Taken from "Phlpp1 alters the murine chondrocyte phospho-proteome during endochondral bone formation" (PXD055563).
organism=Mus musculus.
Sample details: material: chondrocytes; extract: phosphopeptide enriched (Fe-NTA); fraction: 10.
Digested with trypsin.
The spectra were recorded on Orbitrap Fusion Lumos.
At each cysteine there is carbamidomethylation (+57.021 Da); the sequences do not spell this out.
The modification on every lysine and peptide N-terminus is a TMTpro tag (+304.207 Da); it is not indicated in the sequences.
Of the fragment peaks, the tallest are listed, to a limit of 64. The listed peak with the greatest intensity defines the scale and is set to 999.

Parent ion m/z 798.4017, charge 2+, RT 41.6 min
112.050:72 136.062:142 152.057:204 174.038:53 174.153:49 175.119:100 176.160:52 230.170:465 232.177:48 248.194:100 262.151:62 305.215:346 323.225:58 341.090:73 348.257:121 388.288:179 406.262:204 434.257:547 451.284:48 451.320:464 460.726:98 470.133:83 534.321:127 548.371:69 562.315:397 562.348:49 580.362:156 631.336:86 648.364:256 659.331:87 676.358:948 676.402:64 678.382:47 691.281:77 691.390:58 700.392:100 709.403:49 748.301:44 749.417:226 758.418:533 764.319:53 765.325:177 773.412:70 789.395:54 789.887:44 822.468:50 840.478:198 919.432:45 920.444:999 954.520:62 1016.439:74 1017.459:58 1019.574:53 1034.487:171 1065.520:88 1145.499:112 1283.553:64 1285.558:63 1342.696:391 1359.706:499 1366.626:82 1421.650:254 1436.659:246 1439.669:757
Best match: EQNPY[+79.9663]EK
How sure: confident, 99%
Modified residues: phosphorylation on Y5 | Elemental formula: C55[13C]14H109N12[15N]4O24P | Calculated mass: 1594.7889 Da | Error: -0.1 ppm | Intensity explained: 48% | Bond coverage: 6 of 6 | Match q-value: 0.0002 | Species: Mus musculus | Measured neutral mass: 1594.789 Da
Explained peaks:
* 451.320 = y1 +K
* 580.362 = y2 +E
* 920.444 = y4 +PY[+79.9663]
* 460.726 = y4^2+
* 1034.487 = y5 +N
* 434.257 = b1 +E
* 562.315 = b2 +Q
* 676.358 = b3 +N
* 773.412 = b4 +P
* 1016.439 = b5 +Y[+79.9663]
* 562.348 = y2-18
* 1017.459 = y5-17
* 659.331 = b3-17
* 406.262 = a1
* 534.321 = a2
* 648.364 = a3
* 749.417 = precursor-98^2+
* 789.395 = precursor-18^2+
* 789.887 = precursor-17^2+
* 341.090 = int(PY[+79.9663])
* 470.133 = int(PY[+79.9663]E)
* 305.215 = intact tag